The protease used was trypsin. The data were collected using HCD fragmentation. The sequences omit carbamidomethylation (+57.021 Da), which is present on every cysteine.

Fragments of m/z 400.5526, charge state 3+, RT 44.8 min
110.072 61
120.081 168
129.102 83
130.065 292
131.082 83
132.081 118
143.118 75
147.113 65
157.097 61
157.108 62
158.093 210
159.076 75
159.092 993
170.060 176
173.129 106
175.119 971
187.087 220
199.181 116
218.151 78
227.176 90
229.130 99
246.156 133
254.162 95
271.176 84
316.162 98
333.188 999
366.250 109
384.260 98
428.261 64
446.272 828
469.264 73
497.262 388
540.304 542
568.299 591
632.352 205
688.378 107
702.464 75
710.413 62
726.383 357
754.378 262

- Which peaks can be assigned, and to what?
  131.08: int(SA-CO) | 157.11: y1-H2O | 158.09: y1-NH3 | 159.08: int(SA) | 159.09: immonium W | 175.12: y1 | 229.13: y2-NH3 | 246.16: y2 | 254.16: b2 | 316.16: y3-NH3 | 333.19: y3 | 428.26: y4-H2O | 446.27: y4 | 469.26: a4 | 497.26: b4 | 540.30: a5 | 568.30: b5 | 632.35: y5 | 726.38: a6 | 754.38: b6

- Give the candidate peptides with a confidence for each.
  RPWGAWLSAR
Confidence: confident

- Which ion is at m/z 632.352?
  m/z 632.352 = y5; the last 5 residues (WLSAR), charge 1+.